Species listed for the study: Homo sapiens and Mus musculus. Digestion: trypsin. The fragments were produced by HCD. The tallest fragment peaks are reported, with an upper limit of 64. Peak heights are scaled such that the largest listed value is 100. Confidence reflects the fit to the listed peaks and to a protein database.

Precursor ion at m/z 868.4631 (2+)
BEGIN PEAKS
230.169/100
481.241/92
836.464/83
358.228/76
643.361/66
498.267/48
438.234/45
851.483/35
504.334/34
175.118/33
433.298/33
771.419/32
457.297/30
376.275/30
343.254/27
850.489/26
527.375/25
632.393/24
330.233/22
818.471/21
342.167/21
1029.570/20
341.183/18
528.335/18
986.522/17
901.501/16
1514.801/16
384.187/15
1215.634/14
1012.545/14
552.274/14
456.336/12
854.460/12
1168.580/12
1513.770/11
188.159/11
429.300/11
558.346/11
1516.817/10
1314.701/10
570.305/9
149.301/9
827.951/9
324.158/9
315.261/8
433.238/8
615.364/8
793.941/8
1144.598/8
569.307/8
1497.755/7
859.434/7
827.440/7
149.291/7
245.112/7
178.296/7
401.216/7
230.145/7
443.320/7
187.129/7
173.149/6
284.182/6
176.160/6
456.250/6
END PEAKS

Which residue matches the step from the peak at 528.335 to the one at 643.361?
Spacing 115.026 -> aspartate (D), residue mass 115.027.

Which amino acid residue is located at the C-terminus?
Lysine [K].

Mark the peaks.
  376.275 y(1) +K[TMT6plex]
  433.298 y(2) +G
  504.334 y(3) +A
  632.393 y(4) +Q
  818.471 y(5) +W
  358.228 b(1) +[TMT6plex]-Q
  457.297 b(2) +V
  528.335 b(3) +A
  643.361 b(4) +D
  771.419 b(5) +Q
  615.364 y(4)-NH3
  1029.570 y(7)-CH4SO
  1144.598 y(8)-CH4SO
  1215.634 y(9)-CH4SO
  1314.701 y(10)-CH4SO
  854.460 b(6)-CH4SO
  330.233 a(1)
  429.300 a(2)
  836.464 p-CH4SO++
  230.169 whole tag

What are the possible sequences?
#1 [TMT6plex]-QVADQM[Oxidation]WQAGK[TMT6plex], almost certain

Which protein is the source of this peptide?
Protein YIPF3 (YIPF3, Q9GZM5, Homo sapiens), residues 92 to 102 (other genes whose proteins hold it: 1).

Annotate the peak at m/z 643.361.
Assignment for m/z 643.361: b(4), i.e. the first 4 residues (QVAD), charge 1+.

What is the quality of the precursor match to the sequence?
By calculation the m/z is 868.4637, which means an error of -0.7 ppm.

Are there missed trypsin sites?
There are none.